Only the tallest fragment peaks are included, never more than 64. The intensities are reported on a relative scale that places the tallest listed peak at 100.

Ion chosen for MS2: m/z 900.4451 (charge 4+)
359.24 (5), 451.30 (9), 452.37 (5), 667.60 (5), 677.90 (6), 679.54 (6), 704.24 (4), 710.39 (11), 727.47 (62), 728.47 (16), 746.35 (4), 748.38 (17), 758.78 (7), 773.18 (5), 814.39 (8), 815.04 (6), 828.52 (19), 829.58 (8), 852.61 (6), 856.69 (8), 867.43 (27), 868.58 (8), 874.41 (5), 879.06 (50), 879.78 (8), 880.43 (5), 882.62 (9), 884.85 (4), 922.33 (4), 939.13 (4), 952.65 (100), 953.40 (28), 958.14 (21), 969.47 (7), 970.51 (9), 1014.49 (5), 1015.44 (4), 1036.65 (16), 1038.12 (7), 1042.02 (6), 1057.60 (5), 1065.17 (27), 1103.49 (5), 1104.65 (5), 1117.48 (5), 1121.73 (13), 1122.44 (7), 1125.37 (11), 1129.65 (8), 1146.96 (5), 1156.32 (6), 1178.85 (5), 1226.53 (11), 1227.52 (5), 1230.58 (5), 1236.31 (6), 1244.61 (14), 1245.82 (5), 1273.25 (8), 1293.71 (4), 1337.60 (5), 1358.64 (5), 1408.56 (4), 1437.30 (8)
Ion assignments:
mz,ion
359.24,y3 +ALR
727.47,y7
828.52,y8 +T
1014.49,y10 +GE
1129.65,y11 +D
1244.61,y12 +D
679.54,y13++ +I
677.90,b9++
879.06,b12++ +C(+57.02)IE
952.65,b13++ +F
1036.65,b15++ +PA
1065.17,b16++ +G
1121.73,b17++ +L
710.39,y7-NH3
1226.53,y12-H2O or b19-H2O++
728.47,y7 13C
829.58,y8 13C
Putative peptide: (+304.21)-QFRPPM(+15.99)GGYC(+57.02)IEFPAGLIDDGETPEAAALR
Estimated probability: 90%
Modifications: a TMTpro tag on the N-terminus, oxidation on M6 and carbamidomethylation on C10
Molecular formula: C153[13C]7H245N39[15N]2O49S2
Mass error: -1.2 ppm
Intensity explained: 52%
Bond coverage: 12 of 29
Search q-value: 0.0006
Source protein: ADP-sugar pyrophosphatase (NUDT5, Q9UKK9)
Protein's organism: Homo sapiens
Observed mass: 3597.751 Da
Order not shown by the fragments: Q1-Y9, C10-E12, P14-A15, G21-E22, P24-A27, A28-R30

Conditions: Species of origin: Homo sapiens. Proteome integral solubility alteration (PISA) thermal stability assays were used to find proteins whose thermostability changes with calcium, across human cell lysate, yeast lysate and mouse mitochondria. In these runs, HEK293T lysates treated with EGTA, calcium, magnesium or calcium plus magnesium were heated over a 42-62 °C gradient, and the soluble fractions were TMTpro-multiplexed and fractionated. Conditions of this sample: strain: HEK293T; material: cell lysate, soluble fraction after heating; treatment: thermal gradient 42-62 °C (PISA); fraction: 3. Protease used: trypsin. For these measurements the instrument was Orbitrap Eclipse and fragmentation was done by CID. Fragment masses are of low resolution, good to about 0.5 m/z.